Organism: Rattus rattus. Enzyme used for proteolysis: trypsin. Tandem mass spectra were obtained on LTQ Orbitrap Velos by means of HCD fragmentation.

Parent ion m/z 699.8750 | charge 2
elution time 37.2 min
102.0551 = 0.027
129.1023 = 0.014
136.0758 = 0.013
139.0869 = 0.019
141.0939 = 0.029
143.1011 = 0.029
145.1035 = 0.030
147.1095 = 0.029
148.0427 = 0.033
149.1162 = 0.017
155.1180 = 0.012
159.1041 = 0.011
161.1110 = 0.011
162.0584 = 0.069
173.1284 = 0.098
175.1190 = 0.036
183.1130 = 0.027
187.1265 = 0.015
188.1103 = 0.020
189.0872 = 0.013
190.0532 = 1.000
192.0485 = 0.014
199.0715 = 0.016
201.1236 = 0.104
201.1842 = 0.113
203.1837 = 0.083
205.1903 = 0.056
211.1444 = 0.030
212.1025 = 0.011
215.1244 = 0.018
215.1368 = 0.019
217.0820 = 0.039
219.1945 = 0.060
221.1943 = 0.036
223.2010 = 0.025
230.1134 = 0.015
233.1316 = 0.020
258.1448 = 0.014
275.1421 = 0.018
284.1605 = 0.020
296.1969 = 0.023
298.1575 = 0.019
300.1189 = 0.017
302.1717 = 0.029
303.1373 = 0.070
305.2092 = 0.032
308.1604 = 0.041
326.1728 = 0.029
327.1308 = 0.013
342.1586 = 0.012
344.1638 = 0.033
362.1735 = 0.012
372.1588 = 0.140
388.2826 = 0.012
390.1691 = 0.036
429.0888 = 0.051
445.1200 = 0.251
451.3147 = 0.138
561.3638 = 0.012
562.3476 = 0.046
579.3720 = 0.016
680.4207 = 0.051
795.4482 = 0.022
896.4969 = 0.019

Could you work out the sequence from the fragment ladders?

At charge 2+, a precursor m/z of 699.8750 gives a neutral mass of 1397.735 Da.

y series, read from the C-terminus, beginning at water plus a proton (19.018):
y1 451.3147: +432.2969 = K(+304.21)
y2 579.3720: +128.0573 = Q
y3 680.4207: +101.0487 = T
y4 795.4482: +115.0275 = D
y5 896.4969: +101.0487 = T
Difference between MH+ and the last y ion: 502.25 = residues not identified by this step

b-ion ladder, read starting at the N-terminus, from a single proton (1.007):
b1 190.0532: +189.0459 = M(+15.99) with the terminal +42.01
b2 303.1373: +113.0841 = L/I
b3 390.1691: +87.0318 = S

From b 390.1691, y 896.4969 and the neutral mass: 113.08 = L/I

Match = [Acetyl]-M[Oxidation]ISLTDTQK[iTRAQ8plex], mass (calc.) = 1397.738 Da. The mass differences alone cannot distinguish L from I.

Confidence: confident, 99%
Peak annotations:
y1: 451.3147
y2: 579.3720
y3: 680.4207
y4: 795.4482
y5: 896.4969
b1: 190.0532
b2: 303.1373
b3: 390.1691
y2-H2O: 561.3638
y2-NH3: 562.3476
b3-CH4SO: 326.1728
b3-H2O: 372.1588
a1: 162.0584
a2: 275.1421
a3: 362.1735
int. IS-CO: 173.1284
int. IS-H2O: 183.1130
int. TD-CO: 189.0872
int. TD-H2O: 199.0715
int. IS: 201.1236
int. TQ-H2O: 212.1025
int. LT: 215.1368
int. TD: 217.0820
int. TQ: 230.1134
int. SLT-H2O: 284.1605
int. SLT: 302.1717
intact tag: 305.2092